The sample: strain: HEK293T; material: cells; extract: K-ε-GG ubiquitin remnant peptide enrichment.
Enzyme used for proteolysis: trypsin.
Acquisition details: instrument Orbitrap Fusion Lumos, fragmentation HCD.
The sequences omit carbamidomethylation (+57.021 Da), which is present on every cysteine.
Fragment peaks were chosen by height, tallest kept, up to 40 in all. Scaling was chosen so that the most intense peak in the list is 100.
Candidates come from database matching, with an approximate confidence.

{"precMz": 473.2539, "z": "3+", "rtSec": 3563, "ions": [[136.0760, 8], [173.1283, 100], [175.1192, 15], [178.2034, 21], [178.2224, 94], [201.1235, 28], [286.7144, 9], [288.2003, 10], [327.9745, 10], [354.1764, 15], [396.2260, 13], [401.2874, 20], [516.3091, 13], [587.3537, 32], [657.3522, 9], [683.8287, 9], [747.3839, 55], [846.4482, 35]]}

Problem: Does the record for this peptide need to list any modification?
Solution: Yes, the following: a diglycine remnant of ubiquitin on K4.

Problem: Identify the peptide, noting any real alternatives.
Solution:
* SLEK[GG]VCADLIR, probability 99%

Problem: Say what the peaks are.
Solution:
- 173.1283: a2
- 175.1192: y1
- 201.1235: b2
- 288.2003: y2
- 401.2874: y3
- 516.3091: y4
- 587.3537: y5
- 657.3522: y10-17^2+
- 747.3839: y6
- 846.4482: y7